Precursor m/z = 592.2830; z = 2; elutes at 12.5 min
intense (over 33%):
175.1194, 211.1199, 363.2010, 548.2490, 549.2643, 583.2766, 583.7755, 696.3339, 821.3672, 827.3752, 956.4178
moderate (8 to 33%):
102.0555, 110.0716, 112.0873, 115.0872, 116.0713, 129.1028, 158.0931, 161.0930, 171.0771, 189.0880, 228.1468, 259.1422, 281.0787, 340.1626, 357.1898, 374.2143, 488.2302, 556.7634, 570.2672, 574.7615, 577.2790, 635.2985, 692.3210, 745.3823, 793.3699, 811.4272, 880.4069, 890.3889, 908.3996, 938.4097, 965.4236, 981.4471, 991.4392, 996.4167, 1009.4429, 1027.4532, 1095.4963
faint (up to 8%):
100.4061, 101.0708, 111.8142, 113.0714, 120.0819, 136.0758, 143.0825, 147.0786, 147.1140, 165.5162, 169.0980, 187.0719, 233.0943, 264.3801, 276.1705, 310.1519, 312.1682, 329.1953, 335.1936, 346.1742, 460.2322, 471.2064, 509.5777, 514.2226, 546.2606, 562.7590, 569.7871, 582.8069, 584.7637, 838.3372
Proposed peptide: AREMFGESTR (confident, 99%)
PTMs: none
Matched intensity: 75%
Bond coverage: 9 of 9
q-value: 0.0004
From protein: Phenylalanine--tRNA ligase alpha subunit (pheS, A0A1M6F6U9)
Protein positions: 234-243
Termini: one end was not made by the enzyme
Residues whose order the peaks leave open: none
Fragment matches: {"102.0555": "imm E", "112.0873": "imm R-NH3", "120.0819": "imm F", "158.0931": "y1-NH3", "161.0930": "int ST-CO", "171.0771": "int ST-H2O", "175.1194": "y1", "187.0719": "int GE", "189.0880": "int ST", "211.1199": "b2-NH3", "228.1468": "b2", "259.1422": "y2-NH3", "276.1705": "y2", "329.1953": "a3", "340.1626": "b3-NH3", "346.1742": "y3-NH3", "357.1898": "b3", "363.2010": "y3", "460.2322": "a4", "471.2064": "b4-NH3", "488.2302": "b4", "548.2490": "y9-NH3^2", "549.2643": "y5", "556.7634": "y9^2", "583.2766": "precursor-H2O^2", "583.7755": "precursor-H2O^2 13C", "635.2985": "b5", "692.3210": "b6", "696.3339": "y6", "793.3699": "a7", "821.3672": "b7", "827.3752": "y7", "880.4069": "a8", "890.3889": "b8-H2O", "908.3996": "b8", "938.4097": "y8-H2O", "956.4178": "y8", "981.4471": "a9", "991.4392": "b9-H2O", "1009.4429": "b9", "1095.4963": "y9-NH3"}

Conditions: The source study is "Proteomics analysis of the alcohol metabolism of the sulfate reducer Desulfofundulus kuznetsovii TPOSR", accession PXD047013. The biological source of the sample is Desulfofundulus sp. TPOSR. Sample details: strain: TPOSR (DSM 110707); genome: GCF_011393055.1; material: cells; treatment: methanol (20 mM) as electron donor; time: mid-exponential phase. Enzymatic digestion was performed using trypsin. Precursors were fragmented using HCD; instrument: Orbitrap Exploris 480.